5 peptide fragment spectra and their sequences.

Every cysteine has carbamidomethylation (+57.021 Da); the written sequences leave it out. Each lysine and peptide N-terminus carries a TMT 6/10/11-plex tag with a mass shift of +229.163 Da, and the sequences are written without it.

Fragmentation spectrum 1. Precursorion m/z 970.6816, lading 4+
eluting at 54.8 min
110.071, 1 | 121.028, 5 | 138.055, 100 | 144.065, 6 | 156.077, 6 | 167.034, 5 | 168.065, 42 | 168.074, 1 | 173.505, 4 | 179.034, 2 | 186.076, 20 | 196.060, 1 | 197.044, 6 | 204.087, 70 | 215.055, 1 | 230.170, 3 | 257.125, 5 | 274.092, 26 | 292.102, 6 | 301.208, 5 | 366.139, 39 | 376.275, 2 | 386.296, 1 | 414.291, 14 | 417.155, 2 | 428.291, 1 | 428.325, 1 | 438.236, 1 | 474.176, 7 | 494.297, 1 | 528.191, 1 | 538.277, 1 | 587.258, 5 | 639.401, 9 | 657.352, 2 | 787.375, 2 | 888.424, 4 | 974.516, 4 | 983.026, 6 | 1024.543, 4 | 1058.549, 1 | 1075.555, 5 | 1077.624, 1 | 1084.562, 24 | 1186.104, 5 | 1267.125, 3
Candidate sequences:
#1 ALPQPQN(HexNAc4Hex5NeuAc1)VTSLLGCTH selected as M+1 - 90%
Fragment assignments:
HexNAc fragment oxonium	138.055
HexNAc oxonium	204.087
HexNAc-2H2O oxonium	168.065
HexHexNAc oxonium	366.139
NeuAc-H2O oxonium	274.092
Y1 2+	1084.562
HexNAc-H2O oxonium	186.076
b2	414.291
b4	639.401
y4	474.176
y1	156.077
HexNAc fragment oxonium	144.065
NeuAc oxonium	292.102
Y0 2+	983.026
b1	301.208
Y2 2+	1186.104
y5	587.258
y2	257.125
y8	888.424
intact tag	230.170
Y3 2+	1267.125
y7	787.375
y3	417.155
Hex2HexNAc oxonium	528.191
a2	386.296
imm H	110.071
b8	1077.624

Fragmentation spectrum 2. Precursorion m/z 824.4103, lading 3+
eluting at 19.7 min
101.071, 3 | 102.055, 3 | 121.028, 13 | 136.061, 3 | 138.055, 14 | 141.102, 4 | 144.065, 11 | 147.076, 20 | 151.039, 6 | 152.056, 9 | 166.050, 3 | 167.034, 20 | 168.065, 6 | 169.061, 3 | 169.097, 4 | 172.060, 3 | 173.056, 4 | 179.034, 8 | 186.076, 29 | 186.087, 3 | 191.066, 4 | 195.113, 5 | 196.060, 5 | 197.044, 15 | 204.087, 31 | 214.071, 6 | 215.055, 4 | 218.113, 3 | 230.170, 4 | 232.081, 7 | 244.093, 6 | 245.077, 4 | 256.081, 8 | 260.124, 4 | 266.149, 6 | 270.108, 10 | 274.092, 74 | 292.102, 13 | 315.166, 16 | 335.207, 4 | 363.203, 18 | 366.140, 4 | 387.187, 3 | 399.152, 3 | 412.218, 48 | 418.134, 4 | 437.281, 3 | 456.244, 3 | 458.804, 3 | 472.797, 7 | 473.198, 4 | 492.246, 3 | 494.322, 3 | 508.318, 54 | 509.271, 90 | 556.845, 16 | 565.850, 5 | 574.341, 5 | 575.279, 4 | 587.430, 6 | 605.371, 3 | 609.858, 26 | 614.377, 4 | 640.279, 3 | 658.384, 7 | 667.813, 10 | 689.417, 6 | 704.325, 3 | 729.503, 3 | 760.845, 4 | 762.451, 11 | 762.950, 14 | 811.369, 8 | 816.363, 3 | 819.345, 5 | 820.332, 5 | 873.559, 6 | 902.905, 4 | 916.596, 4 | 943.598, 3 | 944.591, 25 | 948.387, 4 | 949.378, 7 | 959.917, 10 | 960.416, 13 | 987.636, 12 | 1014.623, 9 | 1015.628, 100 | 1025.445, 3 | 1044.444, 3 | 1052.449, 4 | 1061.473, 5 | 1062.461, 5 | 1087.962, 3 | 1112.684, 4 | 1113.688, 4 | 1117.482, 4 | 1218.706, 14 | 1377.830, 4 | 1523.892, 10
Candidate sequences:
#1 KAAGS(O-HexNAc1Hex1NeuAc2)AAPPPAQ - 90%
Fragment assignments:
b7	1015.628
y5	509.271
NeuAc-H2O oxonium	274.092
b7 2+	508.318
y4	412.218
HexNAc oxonium	204.087
HexNAc-H2O oxonium	186.076
b6	944.591
y1	147.076
int APPP	363.203
b8 2+	556.845
y3	315.166
HexNAc fragment oxonium	138.055
Y0 2+ isotope	762.950
NeuAc oxonium	292.102
a7	987.636
HexNAc fragment oxonium	144.065
Y0 2+	762.451
Y0	1523.892
b6 2+	472.797
HexNAc-2H2O oxonium	168.065
b1	587.430
b11 2+	689.417
b5	873.559
int APP	266.149
int PP	195.113
intact tag	230.170
a6	916.596
b8 isotope	1113.688
HexHexNAc oxonium	366.140
b11	1377.830
b8	1112.684
int AP-CO	141.102
int AP	169.097
imm Q	101.071
b9 2+	605.371
b5 2+	437.281
y5-NH3	492.246
b3	729.503
y2	218.113

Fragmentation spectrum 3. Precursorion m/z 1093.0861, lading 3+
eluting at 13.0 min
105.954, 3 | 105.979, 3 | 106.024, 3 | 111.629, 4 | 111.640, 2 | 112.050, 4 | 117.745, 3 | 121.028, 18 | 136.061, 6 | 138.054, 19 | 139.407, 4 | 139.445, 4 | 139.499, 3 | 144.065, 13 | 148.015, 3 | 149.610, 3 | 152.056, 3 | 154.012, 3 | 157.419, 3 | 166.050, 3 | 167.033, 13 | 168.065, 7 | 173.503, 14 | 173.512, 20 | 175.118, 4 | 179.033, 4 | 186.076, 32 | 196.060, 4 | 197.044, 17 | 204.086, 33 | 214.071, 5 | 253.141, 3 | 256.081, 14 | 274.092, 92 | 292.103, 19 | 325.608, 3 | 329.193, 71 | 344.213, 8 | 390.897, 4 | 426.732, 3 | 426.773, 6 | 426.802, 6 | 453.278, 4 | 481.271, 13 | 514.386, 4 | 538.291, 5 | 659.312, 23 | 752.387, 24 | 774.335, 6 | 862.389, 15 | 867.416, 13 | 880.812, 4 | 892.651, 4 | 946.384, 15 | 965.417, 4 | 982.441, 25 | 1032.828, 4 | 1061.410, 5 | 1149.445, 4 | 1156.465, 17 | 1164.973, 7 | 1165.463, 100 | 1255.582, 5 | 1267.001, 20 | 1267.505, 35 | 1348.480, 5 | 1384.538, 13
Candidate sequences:
#1 NHGVDDDGDDDGDDGGT(O-HexNAc1Hex1NeuAc2)DGPR - 90%
Fragment assignments:
Y0 2+	1165.463
NeuAc-H2O oxonium	274.092
y3	329.193
Y1 2+ isotope	1267.505
HexNAc oxonium	204.086
HexNAc-H2O oxonium	186.076
b7	982.441
b5	752.387
y7	659.312
Y1 2+	1267.001
HexNAc fragment oxonium	138.054
NeuAc oxonium	292.103
y10	946.384
b11	1384.538
HexNAc fragment oxonium	144.065
b2	481.271
b6	867.416
b1	344.213
HexNAc-2H2O oxonium	168.065
y8	774.335
y11	1061.410
b3	538.291
y14	1348.480
a2	453.278
b7-NH3	965.417
y1	175.118

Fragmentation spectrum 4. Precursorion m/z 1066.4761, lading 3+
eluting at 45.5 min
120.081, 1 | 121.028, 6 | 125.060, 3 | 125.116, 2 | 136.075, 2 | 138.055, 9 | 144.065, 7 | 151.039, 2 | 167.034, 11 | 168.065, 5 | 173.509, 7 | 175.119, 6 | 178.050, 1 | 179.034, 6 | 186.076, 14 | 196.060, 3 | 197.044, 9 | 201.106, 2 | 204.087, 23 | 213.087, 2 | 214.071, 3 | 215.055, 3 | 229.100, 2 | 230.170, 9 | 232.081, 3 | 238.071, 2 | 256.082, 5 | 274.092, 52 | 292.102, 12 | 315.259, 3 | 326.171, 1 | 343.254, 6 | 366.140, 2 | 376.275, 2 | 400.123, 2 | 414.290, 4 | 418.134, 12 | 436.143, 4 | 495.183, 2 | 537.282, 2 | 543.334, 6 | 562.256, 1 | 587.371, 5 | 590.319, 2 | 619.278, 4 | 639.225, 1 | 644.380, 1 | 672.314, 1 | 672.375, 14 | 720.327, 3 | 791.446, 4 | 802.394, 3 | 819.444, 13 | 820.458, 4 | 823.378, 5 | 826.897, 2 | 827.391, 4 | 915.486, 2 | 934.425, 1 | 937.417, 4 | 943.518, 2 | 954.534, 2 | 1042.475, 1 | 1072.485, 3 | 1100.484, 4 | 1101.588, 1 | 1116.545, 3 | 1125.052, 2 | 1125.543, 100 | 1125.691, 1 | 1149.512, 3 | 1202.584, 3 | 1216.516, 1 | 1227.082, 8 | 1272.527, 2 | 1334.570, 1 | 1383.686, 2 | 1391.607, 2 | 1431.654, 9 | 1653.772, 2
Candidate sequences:
#1 LAEEFPGQSQDVTGGSQDR + O-linked sugar of composition HexNAc1Hex1NeuAc2 (+947.323 Da) (site open) - 90%
Fragment assignments:
Y0 2+	1125.543
NeuAc-H2O oxonium	274.092
HexNAc oxonium	204.087
HexNAc-H2O oxonium	186.076
b4	672.375
b5	819.444
NeuAc oxonium	292.102
HexNAc fragment oxonium	138.055
y14	1431.654
intact tag	230.170
Y1 2+	1227.082
HexNAc fragment oxonium	144.065
y1	175.119
b1	343.254
b3	543.334
HexNAc-2H2O oxonium	168.065
b2	414.290
a5	791.446
y6	619.278
y7	720.327
a1	315.259
y11	1149.512
HexHexNAc oxonium	366.140
y5	562.256
a4	644.380
imm F	120.081
y9	934.425

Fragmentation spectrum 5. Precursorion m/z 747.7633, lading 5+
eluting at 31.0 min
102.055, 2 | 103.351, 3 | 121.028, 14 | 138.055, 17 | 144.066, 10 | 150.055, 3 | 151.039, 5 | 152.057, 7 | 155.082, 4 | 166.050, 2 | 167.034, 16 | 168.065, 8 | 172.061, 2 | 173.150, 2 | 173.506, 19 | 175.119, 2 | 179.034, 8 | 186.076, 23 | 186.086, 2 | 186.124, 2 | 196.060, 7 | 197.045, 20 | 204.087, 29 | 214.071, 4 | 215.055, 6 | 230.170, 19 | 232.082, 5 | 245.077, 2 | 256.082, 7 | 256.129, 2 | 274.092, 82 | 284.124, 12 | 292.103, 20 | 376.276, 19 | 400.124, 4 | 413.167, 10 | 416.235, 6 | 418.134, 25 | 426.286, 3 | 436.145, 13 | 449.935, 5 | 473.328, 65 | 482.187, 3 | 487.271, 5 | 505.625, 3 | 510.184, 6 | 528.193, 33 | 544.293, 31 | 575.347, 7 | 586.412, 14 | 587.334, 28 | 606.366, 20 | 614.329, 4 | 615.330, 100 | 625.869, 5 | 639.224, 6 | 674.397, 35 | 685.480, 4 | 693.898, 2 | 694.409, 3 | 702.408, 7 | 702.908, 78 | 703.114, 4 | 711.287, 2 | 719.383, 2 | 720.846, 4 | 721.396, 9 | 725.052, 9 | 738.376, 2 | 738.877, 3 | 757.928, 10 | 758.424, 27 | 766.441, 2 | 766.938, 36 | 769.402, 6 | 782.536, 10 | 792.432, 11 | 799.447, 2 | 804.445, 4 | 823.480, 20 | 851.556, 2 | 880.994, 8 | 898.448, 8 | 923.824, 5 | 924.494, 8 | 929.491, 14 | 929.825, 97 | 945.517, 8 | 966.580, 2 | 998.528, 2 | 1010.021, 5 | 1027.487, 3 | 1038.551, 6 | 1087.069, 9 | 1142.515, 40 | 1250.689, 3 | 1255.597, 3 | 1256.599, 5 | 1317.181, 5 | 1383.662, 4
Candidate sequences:
#1 GEAGAPGEEDIQGPTKADTEK and O-linked sugar of composition HexNAc1Hex1NeuAc2 (+947.323 Da), position not fixed by the fragments - 90%
Fragment assignments:
b5	615.330
Y0 3+	929.825
NeuAc-H2O oxonium	274.092
y9 2+	702.908
b10	1142.515
y10 2+	766.938
y8 2+	674.397
int PGEED	528.193
b4	544.293
HexNAc oxonium	204.087
a5	587.334
y10-NH3 2+	758.424
HexNAc-H2O oxonium	186.076
y3	606.366
y11 2+	823.480
NeuAc oxonium	292.103
y1	376.276
intact tag	230.170
HexNAc fragment oxonium	138.055
int PGE	284.124
y5	792.432
HexNAc fragment oxonium	144.066
int PGEE	413.167
y10-H2O 2+	757.928
y4	721.396
y16 2+	1087.069
y16 3+	725.052
y12 2+	880.994
HexNAc-2H2O oxonium	168.065
y13 2+	945.517
b8	898.448
y6 2+	575.347
b2	416.235
y15 2+	1038.551
b7	769.402
b3	487.271
y7 2+	625.869
y8 3+	449.935
b12	1383.662
int PG	155.082
b9	1027.487
b11	1255.597
int QG	186.086
b16 2+	998.528
int ED	245.077
imm E	102.055
int GPT	256.129
y9-H2O 2+	693.898

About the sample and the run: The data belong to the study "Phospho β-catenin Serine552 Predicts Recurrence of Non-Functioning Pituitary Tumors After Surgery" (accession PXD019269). Organism(s): Homo sapiens. Phosphoproteomic comparison of non-functioning pituitary neuroendocrine tumours grouped as non-invasive/non-recurrent, invasive and recurrent, aiming to find phosphorylation markers of recurrence after surgery. Tumour lysates were pooled per subgroup, TMT 4-plex labelled, combined, fractionated into 12 fractions and each fraction run in duplicate. Peptides were generated by digestion with trypsin. Acquired on LTQ Orbitrap with HCD.